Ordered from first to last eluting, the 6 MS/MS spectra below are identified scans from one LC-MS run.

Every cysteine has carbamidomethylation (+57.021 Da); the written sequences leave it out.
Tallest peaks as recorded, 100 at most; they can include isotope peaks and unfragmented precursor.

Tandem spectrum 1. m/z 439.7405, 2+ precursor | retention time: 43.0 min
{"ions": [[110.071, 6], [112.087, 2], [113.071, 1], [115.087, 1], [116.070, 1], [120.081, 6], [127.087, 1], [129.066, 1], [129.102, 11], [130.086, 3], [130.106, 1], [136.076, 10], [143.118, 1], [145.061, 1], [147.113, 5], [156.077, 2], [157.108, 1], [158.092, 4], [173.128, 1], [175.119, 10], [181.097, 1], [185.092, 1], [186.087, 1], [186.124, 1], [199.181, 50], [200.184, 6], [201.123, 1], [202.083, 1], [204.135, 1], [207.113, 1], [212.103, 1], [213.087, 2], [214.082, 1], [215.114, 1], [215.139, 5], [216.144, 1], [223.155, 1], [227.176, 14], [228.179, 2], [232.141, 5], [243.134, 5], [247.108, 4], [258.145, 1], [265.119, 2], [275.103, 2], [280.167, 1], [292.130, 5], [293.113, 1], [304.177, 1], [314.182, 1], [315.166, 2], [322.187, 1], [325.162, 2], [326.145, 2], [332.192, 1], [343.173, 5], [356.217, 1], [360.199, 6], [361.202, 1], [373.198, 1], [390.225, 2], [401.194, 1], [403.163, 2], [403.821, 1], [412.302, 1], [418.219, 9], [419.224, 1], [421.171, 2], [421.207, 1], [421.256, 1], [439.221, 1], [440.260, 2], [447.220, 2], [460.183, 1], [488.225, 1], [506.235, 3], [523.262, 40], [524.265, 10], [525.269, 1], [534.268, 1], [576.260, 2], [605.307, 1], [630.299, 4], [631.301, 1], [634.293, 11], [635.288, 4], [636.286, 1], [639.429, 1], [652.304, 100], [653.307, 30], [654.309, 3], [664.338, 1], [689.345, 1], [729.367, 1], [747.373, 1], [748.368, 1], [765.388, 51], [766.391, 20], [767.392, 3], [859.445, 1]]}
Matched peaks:
175.119  y1
232.141  y2
360.199  y3
523.262  y4
652.304  y5
765.388  y6
227.176  b2
356.217  b3
157.108  y1-H2O
158.092  y1-NH3
215.114  y2-NH3
343.173  y3-NH3
506.235  y4-NH3
634.293  y5-H2O
747.373  y6-H2O
748.368  y6-NH3
199.181  a2
186.087  internal-QG
215.139  internal-LE-CO
243.134  internal-LE
265.119  internal-EY-CO
275.103  internal-EY-H2O
292.130  internal-YQ
293.113  internal-EY
403.163  internal-EYQ-H2O
421.171  internal-EYQ
112.087  imm(R-NH3)
136.076  imm(Y)
200.184  a2 isotope
216.144  internal-LE-CO isotope
228.179  b2 isotope
361.202  y3 isotope
524.265  y4 isotope
525.269  y4 2nd isotope
653.307  y5 isotope
654.309  y5 2nd isotope
766.391  y6 isotope
767.392  y6 2nd isotope
Top candidate: ILEYQGR 99%
PTMs: none | Bond coverage: 6 of 6 | Measured neutral mass: 877.466 Da | Residues whose order the peaks leave open: none

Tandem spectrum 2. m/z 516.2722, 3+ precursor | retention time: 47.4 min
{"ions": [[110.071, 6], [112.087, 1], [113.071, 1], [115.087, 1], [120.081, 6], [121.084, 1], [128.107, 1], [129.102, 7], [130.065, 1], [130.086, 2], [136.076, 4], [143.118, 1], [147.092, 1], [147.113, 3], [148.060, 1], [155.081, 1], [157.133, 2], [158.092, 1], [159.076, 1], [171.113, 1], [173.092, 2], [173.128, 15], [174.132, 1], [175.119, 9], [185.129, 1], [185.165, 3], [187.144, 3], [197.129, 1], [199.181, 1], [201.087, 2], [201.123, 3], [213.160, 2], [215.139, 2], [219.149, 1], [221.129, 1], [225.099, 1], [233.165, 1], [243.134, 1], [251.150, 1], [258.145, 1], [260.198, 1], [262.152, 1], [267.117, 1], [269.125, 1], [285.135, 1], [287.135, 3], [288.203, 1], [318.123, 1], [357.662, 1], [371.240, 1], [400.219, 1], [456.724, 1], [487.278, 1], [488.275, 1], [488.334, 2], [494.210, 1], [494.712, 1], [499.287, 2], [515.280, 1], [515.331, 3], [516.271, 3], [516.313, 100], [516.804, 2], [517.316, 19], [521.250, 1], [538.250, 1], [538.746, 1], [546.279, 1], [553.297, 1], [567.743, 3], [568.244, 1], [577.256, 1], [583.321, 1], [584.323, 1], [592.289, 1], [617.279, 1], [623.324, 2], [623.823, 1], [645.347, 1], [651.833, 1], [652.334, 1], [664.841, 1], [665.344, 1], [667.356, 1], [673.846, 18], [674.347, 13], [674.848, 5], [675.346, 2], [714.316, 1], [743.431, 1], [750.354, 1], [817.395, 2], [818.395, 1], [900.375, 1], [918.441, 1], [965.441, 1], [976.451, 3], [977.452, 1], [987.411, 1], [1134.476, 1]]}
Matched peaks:
175.119  y1
521.250  y4
592.289  y5
750.354  y7
976.451  y9
623.324  y11^2
673.846  y12^2
201.123  b2
158.092  y1-NH3
318.123  y2-NH3
664.841  y12-H2O^2
173.128  a2
516.271  precursor^3
258.145  internal-ASV
371.240  internal-TLR
112.087  imm(R-NH3)
174.132  a2 isotope
623.823  y11^2 isotope
665.344  y12-H2O^2 isotope
674.347  y12^2 isotope
674.848  y12^2 2nd isotope
675.346  y12^2 3rd isotope
977.452  y9 isotope
Top candidate: SITLRPEGTASVCR 99%
PTMs: only the fixed ones | Bond coverage: 7 of 13 | Protein: Histidine--tRNA ligase (hisS, A0A857DJ49) | Measured neutral mass: 1545.795 Da | Residues whose order the peaks leave open: S1-I2, L4-R5, P6-E7, G8-T9, S11-C13

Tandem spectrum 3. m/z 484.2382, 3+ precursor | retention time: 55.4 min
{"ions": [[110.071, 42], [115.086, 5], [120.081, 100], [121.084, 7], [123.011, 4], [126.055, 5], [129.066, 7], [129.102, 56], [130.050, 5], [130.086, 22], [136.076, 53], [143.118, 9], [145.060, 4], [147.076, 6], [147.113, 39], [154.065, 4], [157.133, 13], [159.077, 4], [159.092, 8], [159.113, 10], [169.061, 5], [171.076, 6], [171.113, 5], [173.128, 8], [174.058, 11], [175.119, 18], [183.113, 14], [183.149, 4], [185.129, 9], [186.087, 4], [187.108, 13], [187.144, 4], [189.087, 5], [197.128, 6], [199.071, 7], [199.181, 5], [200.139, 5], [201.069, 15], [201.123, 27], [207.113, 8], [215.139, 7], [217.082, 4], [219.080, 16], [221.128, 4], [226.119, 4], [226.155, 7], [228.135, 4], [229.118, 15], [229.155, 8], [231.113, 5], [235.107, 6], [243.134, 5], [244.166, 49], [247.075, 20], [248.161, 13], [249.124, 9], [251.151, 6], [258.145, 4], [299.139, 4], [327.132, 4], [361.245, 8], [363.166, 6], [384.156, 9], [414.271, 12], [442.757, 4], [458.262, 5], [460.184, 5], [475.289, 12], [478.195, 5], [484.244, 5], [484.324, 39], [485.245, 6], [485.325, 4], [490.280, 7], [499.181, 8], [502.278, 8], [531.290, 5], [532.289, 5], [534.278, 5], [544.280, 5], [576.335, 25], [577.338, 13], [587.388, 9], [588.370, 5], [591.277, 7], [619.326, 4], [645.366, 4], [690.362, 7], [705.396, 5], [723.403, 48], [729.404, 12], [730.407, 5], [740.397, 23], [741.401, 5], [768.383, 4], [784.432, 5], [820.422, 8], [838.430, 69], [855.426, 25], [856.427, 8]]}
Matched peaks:
147.113  y1
183.113  y3^2
502.278  y4
729.404  y6
544.280  y10^2
217.082  b2
129.102  y1-H2O
130.086  y1-NH3
200.139  y2-H2O
201.123  y2-NH3
199.071  b2-H2O
189.087  a2
110.071  imm(H)
120.081  imm(F)
121.084  imm(F) isotope
730.407  y6 isotope
Top candidate: ESFGDSVNIHFAK 99%
PTMs: none | Bond coverage: 6 of 12 | Measured neutral mass: 1449.693 Da | Residues whose order the peaks leave open: E1-S2, G4-V7, N8-I9, F11-A12

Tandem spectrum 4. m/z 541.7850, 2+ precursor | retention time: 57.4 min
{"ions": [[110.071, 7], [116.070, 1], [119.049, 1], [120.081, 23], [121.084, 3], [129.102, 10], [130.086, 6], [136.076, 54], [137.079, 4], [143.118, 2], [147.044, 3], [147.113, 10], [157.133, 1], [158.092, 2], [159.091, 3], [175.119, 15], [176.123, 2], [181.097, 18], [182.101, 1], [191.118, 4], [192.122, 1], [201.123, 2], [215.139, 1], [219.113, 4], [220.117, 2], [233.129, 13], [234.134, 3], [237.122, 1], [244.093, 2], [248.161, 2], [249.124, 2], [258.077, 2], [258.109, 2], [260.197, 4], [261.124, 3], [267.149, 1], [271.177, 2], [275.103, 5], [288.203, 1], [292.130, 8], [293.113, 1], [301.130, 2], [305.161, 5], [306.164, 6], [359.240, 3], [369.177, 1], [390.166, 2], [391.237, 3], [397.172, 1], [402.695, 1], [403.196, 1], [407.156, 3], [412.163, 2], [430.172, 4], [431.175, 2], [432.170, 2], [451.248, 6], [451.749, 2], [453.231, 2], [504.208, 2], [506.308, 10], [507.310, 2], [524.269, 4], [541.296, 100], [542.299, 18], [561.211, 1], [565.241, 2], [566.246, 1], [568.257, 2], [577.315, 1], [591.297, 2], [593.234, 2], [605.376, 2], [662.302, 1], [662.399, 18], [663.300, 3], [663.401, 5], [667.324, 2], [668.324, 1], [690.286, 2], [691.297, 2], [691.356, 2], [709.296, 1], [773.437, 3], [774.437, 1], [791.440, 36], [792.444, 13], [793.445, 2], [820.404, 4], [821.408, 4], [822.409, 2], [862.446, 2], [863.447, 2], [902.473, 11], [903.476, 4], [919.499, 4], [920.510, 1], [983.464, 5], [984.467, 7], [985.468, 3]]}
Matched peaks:
175.119  y1
288.203  y2
359.240  y3
506.308  y4
605.376  y5
662.399  y6
791.440  y7
919.499  y8
292.130  b2
158.092  y1-NH3
271.177  y2-NH3
773.437  y7-H2O
902.473  y8-NH3
451.248  y8-H2O^2
275.103  b2-NH3
191.118  internal-FA-CO
219.113  internal-FA
258.109  internal-QE
120.081  imm(F)
136.076  imm(Y)
121.084  imm(F) isotope
137.079  imm(Y) isotope
176.123  y1 isotope
192.122  internal-FA-CO isotope
451.749  y8-H2O^2 isotope
507.310  y4 isotope
663.401  y6 isotope
774.437  y7-H2O isotope
792.444  y7 isotope
793.445  y7 2nd isotope
903.476  y8-NH3 isotope
920.510  y8 isotope
Top candidate: YQEGVFALR 99%
PTMs: none | Bond coverage: 8 of 8 | Measured neutral mass: 1081.555 Da | Residues whose order the peaks leave open: none

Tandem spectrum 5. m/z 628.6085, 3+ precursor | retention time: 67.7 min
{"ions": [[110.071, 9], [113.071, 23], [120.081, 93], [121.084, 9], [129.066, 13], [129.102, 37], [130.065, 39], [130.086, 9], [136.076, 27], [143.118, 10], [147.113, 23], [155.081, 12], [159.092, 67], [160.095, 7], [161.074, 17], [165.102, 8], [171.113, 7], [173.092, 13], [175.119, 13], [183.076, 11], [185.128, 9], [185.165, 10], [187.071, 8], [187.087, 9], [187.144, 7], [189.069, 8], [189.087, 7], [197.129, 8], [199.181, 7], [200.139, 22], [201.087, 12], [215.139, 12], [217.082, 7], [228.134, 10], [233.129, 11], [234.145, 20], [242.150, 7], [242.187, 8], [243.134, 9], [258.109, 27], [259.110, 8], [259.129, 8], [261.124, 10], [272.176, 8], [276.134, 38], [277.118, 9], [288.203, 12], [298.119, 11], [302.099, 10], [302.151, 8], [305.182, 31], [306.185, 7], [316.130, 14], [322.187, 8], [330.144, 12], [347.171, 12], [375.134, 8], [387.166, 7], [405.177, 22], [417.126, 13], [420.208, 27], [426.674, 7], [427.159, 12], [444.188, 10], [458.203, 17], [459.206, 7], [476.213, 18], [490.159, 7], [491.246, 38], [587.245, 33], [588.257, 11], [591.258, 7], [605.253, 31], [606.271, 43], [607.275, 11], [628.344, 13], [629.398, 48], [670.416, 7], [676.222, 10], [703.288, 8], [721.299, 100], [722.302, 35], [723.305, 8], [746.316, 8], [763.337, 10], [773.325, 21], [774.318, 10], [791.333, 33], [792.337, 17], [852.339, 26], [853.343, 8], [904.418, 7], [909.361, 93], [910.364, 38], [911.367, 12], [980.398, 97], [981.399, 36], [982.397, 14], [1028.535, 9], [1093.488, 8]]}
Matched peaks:
147.113  y1
234.145  y2
305.182  y3
420.208  y4
491.246  y5
606.271  y6
721.299  y7
852.339  y8
426.674  y8^2
909.361  y9
980.398  y10
1093.488  y11
201.087  b2
476.213  b4
605.253  b5
791.333  b6
904.418  b7
129.102  y1-H2O
130.086  y1-NH3
588.257  y6-H2O
703.288  y7-H2O
183.076  b2-H2O
330.144  b3-H2O
458.203  b4-H2O
587.245  b5-H2O
773.325  b6-H2O
173.092  a2
763.337  a6
129.066  internal-AG
161.074  internal-GM-CO
185.128  internal-IA
187.071  internal-DA
189.069  internal-GM
242.150  internal-IAG
258.109  internal-QE
276.134  internal-FQ
298.119  internal-EW-H2O
302.099  internal-DDA
316.130  internal-EW
347.171  internal-AFQ
375.134  internal-AGMD
387.166  internal-FQE-H2O
405.177  internal-FQE
417.126  internal-DDAD
444.188  internal-QEW
591.258  internal-FQEW
120.081  imm(F)
159.092  imm(W)
121.084  imm(F) isotope
160.095  imm(W) isotope
259.110  internal-QE isotope
306.185  y3 isotope
459.206  b4-H2O isotope
607.275  y6 isotope
722.302  y7 isotope
723.305  y7 2nd isotope
792.337  b6 isotope
853.343  y8 isotope
910.364  y9 isotope
911.367  y9 2nd isotope
981.399  y10 isotope
982.397  y10 2nd isotope
Top candidate: EAFQEWIAGMDDADASK 99%
PTMs: none | Bond coverage: 14 of 16 | Measured neutral mass: 1882.804 Da | Residues whose order the peaks leave open: E1-A2, F3-Q4

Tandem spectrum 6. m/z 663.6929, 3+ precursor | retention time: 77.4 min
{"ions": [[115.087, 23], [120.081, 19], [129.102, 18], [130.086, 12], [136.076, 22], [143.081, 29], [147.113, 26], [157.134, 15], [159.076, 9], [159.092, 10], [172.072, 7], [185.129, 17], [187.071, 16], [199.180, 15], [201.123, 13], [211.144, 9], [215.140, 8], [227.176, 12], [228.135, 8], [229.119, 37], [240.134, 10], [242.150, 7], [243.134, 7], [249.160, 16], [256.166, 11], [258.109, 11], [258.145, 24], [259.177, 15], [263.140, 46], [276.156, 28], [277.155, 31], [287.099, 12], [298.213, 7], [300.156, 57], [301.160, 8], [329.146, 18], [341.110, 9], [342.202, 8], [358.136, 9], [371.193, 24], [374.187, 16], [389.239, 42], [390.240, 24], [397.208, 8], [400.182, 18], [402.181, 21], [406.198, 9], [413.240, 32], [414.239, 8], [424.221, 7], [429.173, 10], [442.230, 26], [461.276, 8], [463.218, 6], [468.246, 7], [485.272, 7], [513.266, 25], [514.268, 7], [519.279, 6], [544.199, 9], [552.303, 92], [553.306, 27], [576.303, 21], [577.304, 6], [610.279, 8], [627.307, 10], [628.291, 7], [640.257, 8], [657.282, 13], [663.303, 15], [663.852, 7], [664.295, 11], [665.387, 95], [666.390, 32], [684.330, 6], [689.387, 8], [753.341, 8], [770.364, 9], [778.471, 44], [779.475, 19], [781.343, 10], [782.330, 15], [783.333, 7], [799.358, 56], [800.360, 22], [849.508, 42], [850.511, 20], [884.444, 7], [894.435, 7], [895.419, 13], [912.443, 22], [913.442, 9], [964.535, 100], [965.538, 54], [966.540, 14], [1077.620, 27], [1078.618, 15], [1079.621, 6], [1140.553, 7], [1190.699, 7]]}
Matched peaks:
147.113  y1
276.156  y2
389.239  y3
552.303  y4
665.387  y5
778.471  y6
849.508  y7
964.535  y8
1077.620  y9
1190.699  y10
143.081  b2
256.166  b3
371.193  b4
442.230  b5
513.266  b6
627.307  b7
684.330  b8
799.358  b9
912.443  b10
1140.553  b12
129.102  y1-H2O
130.086  y1-NH3
258.145  y2-H2O
424.221  b5-H2O
610.279  b7-NH3
781.343  b9-H2O
782.330  b9-NH3
894.435  b10-H2O
895.419  b10-NH3
115.087  a2
485.272  a6
884.444  a10
157.134  internal-AL-CO
159.076  internal-DA-CO
172.072  internal-NG
185.129  internal-AL
187.071  internal-DA
199.180  internal-LL-CO
201.123  internal-LD-CO
215.140  internal-LE-CO
227.176  internal-LL
229.119  internal-LD
243.134  internal-LE
249.160  internal-IY-CO
258.109  internal-DAA
277.155  internal-IY
287.099  internal-NGD
298.213  internal-AII
300.156  internal-ALD
342.202  internal-DLL
358.136  internal-ANGD
390.240  internal-IIY
400.182  internal-NGDL
406.198  internal-YLE
413.240  internal-LLDA
461.276  internal-AIIY
519.279  internal-IYLE
136.076  imm(Y)
301.160  internal-ALD isotope
414.239  internal-LLDA isotope
514.268  b6 isotope
553.306  y4 isotope
666.390  y5 isotope
779.475  y6 isotope
783.333  b9-NH3 isotope
800.360  b9 isotope
850.511  y7 isotope
913.442  b10 isotope
965.538  y8 isotope
966.540  y8 2nd isotope
1078.618  y9 isotope
1079.621  y9 2nd isotope
Top candidate: AALDAANGDLLDAIIYLEK 99%
PTMs: none | Bond coverage: 17 of 18 | Measured neutral mass: 1988.057 Da | Residues whose order the peaks leave open: none

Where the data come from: Protease: trypsin. The peptide ions were fragmented by HCD; the mass spectrometer was Orbitrap Exploris 480.